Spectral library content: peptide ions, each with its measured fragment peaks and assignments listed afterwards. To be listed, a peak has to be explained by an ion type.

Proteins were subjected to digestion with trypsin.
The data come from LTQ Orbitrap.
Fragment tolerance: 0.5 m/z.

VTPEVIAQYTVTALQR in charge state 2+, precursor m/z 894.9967
886.23  100.0 (parent-H2O++)
588.39  59.9 (y5+)
795.26  53.0 (y14++)
1201.61  47.9 (b11+)
487.39  34.7 (y4+)
1302.85  30.5 (b12+)
1183.62  29.0 (b11-H2O+)
416.45  28.3 (y3+)
1373.81  27.1 (b13+)
951.50  22.9 (y8+)
788.73  22.0 (y7+)
1079.71  18.5 (y9+)
687.45  18.4 (y6+)
1614.87  18.3 (b15+)
1202.60  17.6 (b11+ 13C)
838.27  17.4 (b8+)
1001.68  15.8 (b9+)
1285.75  15.6 (b12-NH3+)
589.53  15.4 (y5+ 13C)
1284.66  13.7 (b12-H2O+)
303.30  13.4 (y2+)
1102.55  11.8 (b10+)
1615.79  11.1 (b15+ 13C)
1002.72  10.9 (b9+ 13C)
710.36  9.2 (b7+)
1263.66  8.3 (y11+)
789.55  6.6 (y7+ 13C)
488.27  6.5 (y4+ 13C)
1303.68  6.0 (b12+ 13C)
Reliability: confident

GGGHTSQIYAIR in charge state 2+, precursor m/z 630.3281
621.44  100.0 (parent-H2O++)
522.65  9.6 (y4+)
850.62  9.1 (y7+)
951.65  8.6 (y8+)
545.05  7.8 (y9++)
1085.67  5.5 (b11+)
738.36  4.0 (b8+)
410.24  3.8 (b5+)
573.45  3.0 (y10++)
901.51  2.8 (b9+)
608.29  2.4 (b7-NH3+)
359.41  2.1 (y3+)
972.57  1.5 (b10+)
952.74  1.5 (y8+ 13C)
392.32  1.4 (b5-H2O+)
479.33  1.2 (b6-H2O+)
720.44  1.2 (b8-H2O+)
Reliability: confident